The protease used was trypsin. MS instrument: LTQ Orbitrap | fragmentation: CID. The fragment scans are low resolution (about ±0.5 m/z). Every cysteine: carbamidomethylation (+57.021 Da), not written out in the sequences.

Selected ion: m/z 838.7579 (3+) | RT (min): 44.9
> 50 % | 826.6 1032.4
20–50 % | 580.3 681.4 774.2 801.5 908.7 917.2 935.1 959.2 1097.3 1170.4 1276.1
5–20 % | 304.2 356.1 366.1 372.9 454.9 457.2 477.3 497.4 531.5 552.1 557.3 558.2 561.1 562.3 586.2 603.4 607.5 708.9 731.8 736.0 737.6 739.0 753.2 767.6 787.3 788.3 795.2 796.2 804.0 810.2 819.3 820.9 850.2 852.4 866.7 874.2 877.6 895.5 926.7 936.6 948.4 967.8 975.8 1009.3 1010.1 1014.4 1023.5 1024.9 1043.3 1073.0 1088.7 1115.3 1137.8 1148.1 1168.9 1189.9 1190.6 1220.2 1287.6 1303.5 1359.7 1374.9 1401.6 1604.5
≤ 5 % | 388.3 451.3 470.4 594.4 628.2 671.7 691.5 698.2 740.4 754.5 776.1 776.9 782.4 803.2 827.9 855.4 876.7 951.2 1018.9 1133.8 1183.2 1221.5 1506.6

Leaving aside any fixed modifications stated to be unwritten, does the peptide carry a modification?
No, nothing to report.

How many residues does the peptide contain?
A total of 21 residues.

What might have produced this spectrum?
VTNIKPFVDEAYQNLTTEEFR
How sure: confident
Other contenders: -

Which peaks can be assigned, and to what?
1032.4 b18++
917.2 b16++
1097.3 b19++
908.7 b16-H2O++
959.2 b17-H2O++
681.4 y5
580.3 y4
801.5 b14-H2O++
895.5 y7
1137.8 y9
304.2 y2-H2O
562.3 y4-H2O
877.6 y7-H2O
782.4 y6
451.3 y3

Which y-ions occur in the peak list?
y3, y4, y5, y6, y7 and y9.

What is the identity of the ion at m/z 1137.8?
Identity of m/z 1137.8: y9 - the last 9 residues (QNLTTEEFR), charge 1+.

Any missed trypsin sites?
Missed cleavages: none.